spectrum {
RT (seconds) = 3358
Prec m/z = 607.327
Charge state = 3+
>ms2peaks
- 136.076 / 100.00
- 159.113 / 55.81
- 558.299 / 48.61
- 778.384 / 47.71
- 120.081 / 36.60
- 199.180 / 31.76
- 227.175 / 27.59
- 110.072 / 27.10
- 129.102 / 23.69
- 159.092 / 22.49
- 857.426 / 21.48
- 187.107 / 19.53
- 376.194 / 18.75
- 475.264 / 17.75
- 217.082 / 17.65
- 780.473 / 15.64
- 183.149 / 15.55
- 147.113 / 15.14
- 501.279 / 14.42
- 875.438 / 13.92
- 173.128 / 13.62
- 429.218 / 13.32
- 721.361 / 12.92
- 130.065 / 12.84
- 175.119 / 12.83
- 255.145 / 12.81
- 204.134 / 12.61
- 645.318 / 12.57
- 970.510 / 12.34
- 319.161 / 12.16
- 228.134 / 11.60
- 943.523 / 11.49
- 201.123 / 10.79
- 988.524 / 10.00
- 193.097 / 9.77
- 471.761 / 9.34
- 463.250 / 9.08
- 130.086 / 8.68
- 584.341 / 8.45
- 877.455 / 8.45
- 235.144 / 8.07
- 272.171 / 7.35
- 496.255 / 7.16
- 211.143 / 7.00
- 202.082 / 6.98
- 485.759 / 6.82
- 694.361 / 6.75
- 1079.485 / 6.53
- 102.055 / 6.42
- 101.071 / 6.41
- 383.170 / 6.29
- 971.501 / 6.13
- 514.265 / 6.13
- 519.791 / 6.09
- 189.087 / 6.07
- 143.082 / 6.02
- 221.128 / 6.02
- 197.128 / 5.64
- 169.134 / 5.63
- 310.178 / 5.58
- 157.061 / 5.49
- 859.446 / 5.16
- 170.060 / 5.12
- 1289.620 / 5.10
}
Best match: LNLKDPVYVGYGGATPR
Probability: 99%
Modified residues: none; Elemental formula: C83H130N22O24; Calculated monoisotopic mass: 1818.9628 Da; Matched intensity: 31%; Backbone bonds with an ion: 9 of 16; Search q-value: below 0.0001; Organism: Drosophila melanogaster; Precursor neutral mass: 1818.959 Da
What each peak is: 136.076 [immonium Y] | 175.119 [y1] | 228.134 [b2] | 255.145 [y2-17] | 272.171 [y2] | 501.279 [y5] | 558.299 [y6] | 584.341 [b5] | 721.361 [y7] | 778.384 [y8] | 859.446 [y9-18] | 877.455 [y9] | 943.523 [b8]

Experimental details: This sample is of Drosophila melanogaster origin. Digest: trypsin. Spectra were acquired by HCD fragmentation; the instrument was Q Exactive.